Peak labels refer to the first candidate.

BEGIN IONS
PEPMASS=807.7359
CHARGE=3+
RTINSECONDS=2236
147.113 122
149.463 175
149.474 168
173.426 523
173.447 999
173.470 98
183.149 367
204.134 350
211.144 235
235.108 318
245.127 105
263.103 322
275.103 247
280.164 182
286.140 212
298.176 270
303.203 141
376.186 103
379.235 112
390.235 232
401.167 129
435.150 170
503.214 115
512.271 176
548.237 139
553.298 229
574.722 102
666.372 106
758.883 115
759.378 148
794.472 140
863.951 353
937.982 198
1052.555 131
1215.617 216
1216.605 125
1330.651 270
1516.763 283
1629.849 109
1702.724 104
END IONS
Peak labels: 147.113 = y1+ | 204.134 = y2+ | 303.203 = y3+ | 390.235 = y4+ | 553.298 = y5+ | 666.372 = y6+ | 794.472 = y7+ | 1052.555 = y9+ | 1215.617 = y10+ | 1330.651 = y11+ | 1516.763 = y13+ | 758.883 = y13++ | 1629.849 = y14+ | 863.951 = y15++ | 286.140 = b3+ | 401.167 = b4+ | 548.237 = b5+ | 280.164 = internal-PLS-H2O | 298.176 = internal-PLS | 376.186 = internal-IDF | 512.271 = internal-PLSVD
Sequence: DGIDFFPLSVDYEEKLYSVGK
Probability correct: 99%
Other contenders: none
Modified residues: none | Molecular formula: C113H165N23O36 | Calculated monoisotopic mass: 2420.1788 Da | Mass error: +2.9 ppm | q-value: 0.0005 | Protein match: Polyribonucleotide nucleotidyltransferase (pnp, Q18BI4) | Residues: 52-72 | Species: Clostridioides difficile | Order not fixed by the main ion series: D1-I3, S9-V10

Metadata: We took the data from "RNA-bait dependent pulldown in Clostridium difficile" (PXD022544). The sample comes from Clostridioides difficile 630. Experimental condition: strain: 630; material: cell lysate; extract: RNA-bait pull-down eluate (streptavidin beads). Proteolytic enzyme: trypsin. Precursors were fragmented using HCD; instrument: Orbitrap Fusion.